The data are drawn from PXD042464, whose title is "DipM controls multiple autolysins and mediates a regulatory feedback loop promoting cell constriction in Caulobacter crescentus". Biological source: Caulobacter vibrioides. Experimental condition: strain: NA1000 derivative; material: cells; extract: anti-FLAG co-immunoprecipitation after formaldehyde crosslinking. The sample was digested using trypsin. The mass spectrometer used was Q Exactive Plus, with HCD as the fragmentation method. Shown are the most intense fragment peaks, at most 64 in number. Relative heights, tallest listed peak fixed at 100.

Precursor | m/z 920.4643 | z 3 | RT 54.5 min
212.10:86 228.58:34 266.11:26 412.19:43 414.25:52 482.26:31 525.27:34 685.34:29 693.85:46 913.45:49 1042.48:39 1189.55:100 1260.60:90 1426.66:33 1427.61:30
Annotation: 482.26 y4, 913.45 y8, 1042.48 y9 +E, 1189.55 y10 +F, 1260.60 y11 +A, 212.10 b2 +NP, 412.19 b4 +AE, 525.27 b5 +L, 693.85 b13^2, 266.11 b3-17, 685.34 b13-17^2
Match: NPAELPHKDLGVDIAFEC(+57.02)TGIFTSK
P(correct): 90%
Mass error: +2.7 ppm | Matched intensity: 79% | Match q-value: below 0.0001 | Neutral mass: 2758.371 Da | Order taken from the database: N1-P2, A3-E4, P6-D13, C18-I21, F22-K25